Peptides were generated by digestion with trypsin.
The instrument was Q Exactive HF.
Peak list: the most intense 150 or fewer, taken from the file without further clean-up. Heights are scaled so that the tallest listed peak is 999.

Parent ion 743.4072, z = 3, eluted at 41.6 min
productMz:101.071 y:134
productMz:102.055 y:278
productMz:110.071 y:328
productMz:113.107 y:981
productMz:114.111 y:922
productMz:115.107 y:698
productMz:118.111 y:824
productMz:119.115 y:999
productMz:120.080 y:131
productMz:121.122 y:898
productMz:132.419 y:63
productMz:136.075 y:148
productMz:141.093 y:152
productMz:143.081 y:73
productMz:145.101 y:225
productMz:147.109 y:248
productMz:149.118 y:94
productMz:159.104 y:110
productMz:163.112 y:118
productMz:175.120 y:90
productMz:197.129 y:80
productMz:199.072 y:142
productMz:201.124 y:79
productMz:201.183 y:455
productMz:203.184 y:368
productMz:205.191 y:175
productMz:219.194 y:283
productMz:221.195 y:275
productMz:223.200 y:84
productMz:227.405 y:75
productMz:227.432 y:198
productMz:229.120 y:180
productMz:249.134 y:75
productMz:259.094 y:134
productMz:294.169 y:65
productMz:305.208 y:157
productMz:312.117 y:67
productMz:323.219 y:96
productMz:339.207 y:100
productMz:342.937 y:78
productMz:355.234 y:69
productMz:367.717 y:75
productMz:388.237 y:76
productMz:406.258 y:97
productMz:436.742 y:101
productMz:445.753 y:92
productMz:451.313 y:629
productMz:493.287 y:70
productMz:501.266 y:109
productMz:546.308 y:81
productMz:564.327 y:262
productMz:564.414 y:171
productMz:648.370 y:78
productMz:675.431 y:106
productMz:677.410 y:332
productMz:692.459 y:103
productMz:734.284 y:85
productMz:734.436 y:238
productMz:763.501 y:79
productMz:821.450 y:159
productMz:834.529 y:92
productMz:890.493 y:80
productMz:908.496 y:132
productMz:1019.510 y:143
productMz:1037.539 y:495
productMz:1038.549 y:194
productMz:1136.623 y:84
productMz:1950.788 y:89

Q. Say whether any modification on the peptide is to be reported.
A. Yes. Modification(s): an iTRAQ 8-plex tag on the N-terminus and an iTRAQ 8-plex tag on K16.

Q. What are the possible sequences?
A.
1) [iTRAQ8plex]-TSALGSSEVEEAAQLK[iTRAQ8plex], probability 99%

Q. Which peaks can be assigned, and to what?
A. 451.313 y1+, 692.459 y3+, 763.501 y4+, 834.529 y5+, 406.258 b1+, 493.287 b2+, 564.327 b3+, 677.410 b4+, 734.436 b5+, 908.496 b7+, 1037.539 b8+, 675.431 y3-NH3+, 546.308 b3-H2O+, 890.493 b7-H2O+, 101.071 immonium Q, 102.055 immonium E, 113.107 reporter, 114.111 reporter, 115.107 reporter, 118.111 reporter, 119.115 reporter, 121.122 reporter, 1038.549 b8+ isotope

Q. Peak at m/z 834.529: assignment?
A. Identity of m/z 834.529: y5+ - the last 5 residues (AAQLK), charge 1+.